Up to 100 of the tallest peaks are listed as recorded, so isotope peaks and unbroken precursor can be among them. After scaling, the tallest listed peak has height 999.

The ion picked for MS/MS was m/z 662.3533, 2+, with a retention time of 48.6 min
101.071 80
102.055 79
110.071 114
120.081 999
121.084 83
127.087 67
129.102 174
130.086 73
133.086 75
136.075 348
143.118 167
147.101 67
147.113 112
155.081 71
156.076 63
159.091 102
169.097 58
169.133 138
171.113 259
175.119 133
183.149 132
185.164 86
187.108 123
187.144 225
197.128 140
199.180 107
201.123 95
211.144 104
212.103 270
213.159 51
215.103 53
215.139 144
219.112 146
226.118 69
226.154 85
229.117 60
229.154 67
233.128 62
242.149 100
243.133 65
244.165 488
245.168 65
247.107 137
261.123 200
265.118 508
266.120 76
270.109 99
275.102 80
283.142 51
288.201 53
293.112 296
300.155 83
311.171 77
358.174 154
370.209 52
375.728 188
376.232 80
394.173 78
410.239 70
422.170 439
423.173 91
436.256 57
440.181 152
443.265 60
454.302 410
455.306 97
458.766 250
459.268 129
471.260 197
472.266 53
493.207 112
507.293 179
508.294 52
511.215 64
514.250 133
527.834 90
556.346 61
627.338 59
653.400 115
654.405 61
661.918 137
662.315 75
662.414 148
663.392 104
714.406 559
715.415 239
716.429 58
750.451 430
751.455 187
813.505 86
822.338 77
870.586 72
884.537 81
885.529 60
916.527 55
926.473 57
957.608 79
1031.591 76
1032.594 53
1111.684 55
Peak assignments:
* 147.113 = y1 +K
* 244.165 = y2 +P
* 454.302 = y4 +PL
* 1031.591 = y9
* 293.112 = b2 +EY
* 440.181 = b3 +F
* 511.215 = b4 +A
* 129.102 = y1-H2O
* 130.086 = y1-NH3
* 226.154 = y2-H2O
* 275.102 = b2-H2O
* 422.170 = b3-H2O
* 493.207 = b4-H2O
* 102.055 = a1
* 265.118 = a2
* 358.174 = internal PYP
* 471.260 = internal PYPL
* 120.081 = immonium F
* 136.075 = immonium Y
* 121.084 = immonium F isotope
* 245.168 = y2 isotope
* 266.120 = a2 isotope
* 423.173 = b3-H2O isotope
* 455.306 = y4 isotope
* 472.266 = internal PYPL isotope
* 1032.594 = y9 isotope
Suggested sequence: EYFAVPYPLPK
Match probability: 99%
Mods: none
Error: +0.7 ppm
Matched intensity: 39%
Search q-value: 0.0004
Precursor neutral mass: 1322.692 Da
Order not shown by the fragments: E1-Y2, V5-Y7, P8-L9
Probably co-isolated: VAEPLTSDLPNVPPQLAPK, 3+, precursor 662.70. Ions: b2 171.113, b3 300.155, y5 556.346, y6 653.400, y7 750.451

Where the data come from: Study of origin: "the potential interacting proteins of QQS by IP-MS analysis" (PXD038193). organism=Arabidopsis thaliana. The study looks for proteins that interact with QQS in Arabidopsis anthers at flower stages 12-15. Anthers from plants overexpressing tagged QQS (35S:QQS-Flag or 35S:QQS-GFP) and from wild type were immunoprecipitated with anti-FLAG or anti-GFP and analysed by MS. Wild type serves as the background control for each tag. Recorded for this sample: material: anthers; time: flower stage 12-15; genotype: wild type; extract: anti-FLAG immunoprecipitation. Peptides were produced with trypsin as the protease. The instrument in this experiment was LTQ; ions were fragmented by HCD.